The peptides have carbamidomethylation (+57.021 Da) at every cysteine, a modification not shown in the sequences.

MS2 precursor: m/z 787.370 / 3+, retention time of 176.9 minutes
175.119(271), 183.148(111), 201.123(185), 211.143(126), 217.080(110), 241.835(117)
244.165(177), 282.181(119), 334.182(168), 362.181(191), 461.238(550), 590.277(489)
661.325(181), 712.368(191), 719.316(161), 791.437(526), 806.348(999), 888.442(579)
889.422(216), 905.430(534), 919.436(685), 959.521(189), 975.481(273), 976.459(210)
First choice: WGSLYDALYGTDVISEEGGAEK
Match probability: 60%
Other candidates: none of these 40%
Peak identities: {"y5": 461.238, "y6": 590.277, "y7": 719.316, "y8": 806.348, "y9": 919.436, "b8-H2O": 888.442, "int(SL)": 201.123, "int(TD)": 217.080}

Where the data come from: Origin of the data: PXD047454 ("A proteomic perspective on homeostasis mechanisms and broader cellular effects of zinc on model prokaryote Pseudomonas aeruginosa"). Sample origin: Pseudomonas aeruginosa PAO1. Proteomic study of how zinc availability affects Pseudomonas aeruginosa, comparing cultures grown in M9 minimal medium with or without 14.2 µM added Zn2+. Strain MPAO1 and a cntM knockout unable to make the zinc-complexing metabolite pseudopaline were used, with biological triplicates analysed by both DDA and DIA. Sample details: material: cells; medium: M9 minimal medium; time: 16 h (mid-log phase). Peptides were generated by digestion with trypsin. The mass spectrometer was Q Exactive.